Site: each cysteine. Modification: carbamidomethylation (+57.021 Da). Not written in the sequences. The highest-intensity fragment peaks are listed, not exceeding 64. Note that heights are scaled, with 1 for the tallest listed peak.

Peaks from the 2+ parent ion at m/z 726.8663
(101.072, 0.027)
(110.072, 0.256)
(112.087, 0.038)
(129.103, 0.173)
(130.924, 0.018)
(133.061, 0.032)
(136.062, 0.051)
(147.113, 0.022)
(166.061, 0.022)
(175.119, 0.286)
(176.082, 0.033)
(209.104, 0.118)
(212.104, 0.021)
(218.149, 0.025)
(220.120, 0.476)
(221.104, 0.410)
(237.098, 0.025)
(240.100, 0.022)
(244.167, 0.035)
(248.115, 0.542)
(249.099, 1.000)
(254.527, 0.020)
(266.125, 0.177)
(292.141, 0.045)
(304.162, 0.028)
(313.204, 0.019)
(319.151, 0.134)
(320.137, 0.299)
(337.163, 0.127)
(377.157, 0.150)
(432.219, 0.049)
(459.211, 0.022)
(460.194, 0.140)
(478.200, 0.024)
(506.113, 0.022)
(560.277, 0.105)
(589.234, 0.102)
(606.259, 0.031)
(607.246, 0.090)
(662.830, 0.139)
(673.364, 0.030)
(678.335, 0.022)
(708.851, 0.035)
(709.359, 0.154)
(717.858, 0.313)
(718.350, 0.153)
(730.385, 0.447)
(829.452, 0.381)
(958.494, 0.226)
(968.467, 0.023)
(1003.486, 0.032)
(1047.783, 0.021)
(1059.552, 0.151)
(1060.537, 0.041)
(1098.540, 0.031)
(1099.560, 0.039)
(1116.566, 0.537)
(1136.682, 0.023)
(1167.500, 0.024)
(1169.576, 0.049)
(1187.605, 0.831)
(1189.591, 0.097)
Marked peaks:
175.12 → y1 +R
304.16 → y2 +E
432.22 → y3 +Q
560.28 → y4 +Q
673.36 → y5 +L
730.39 → y6 +G
829.45 → y7 +V
958.49 → y8 +E
1059.55 → y9 +T
1116.57 → y10 +G
1187.61 → y11 +A
662.83 → y12^2+ +H
266.13 → b2 +QH
337.16 → b3 +A
248.12 → b2-H2O
249.10 → b2-NH3
319.15 → b3-H2O
320.14 → b3-NH3
377.16 → b4-NH3
478.20 → b5-NH3
606.26 → b6-H2O
607.25 → b6-NH3
1003.49 → b10-H2O
101.07 → a1
717.86 → parent-H2O^2+
718.35 → parent-NH3^2+
209.10 → internal HA
110.07 → imm. H
112.09 → imm. R-NH3
Assignment: QHAGTEVGLQQER
Match confidence: high
Alternatives: nothing close
Modified residues: none
Molecular formula: C59H97N21O22
Precursor error: +4.4 ppm
Explained intensity: 75%
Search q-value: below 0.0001
Taxon: Neurospora crassa
Observed mass: 1451.718 Da

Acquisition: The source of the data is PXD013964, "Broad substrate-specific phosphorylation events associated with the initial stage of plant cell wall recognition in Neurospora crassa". Sample from Neurospora crassa. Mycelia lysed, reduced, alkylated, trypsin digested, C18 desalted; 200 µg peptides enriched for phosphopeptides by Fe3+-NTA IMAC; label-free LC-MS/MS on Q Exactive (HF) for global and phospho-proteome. Sample conditions: strain: FGSC 2489; genotype: wild type; medium: Vogel's salts, pre-grown on 2% sucrose; treatment: D-xylose; dose: 2 mM; time: 2 minute. Digested with trypsin.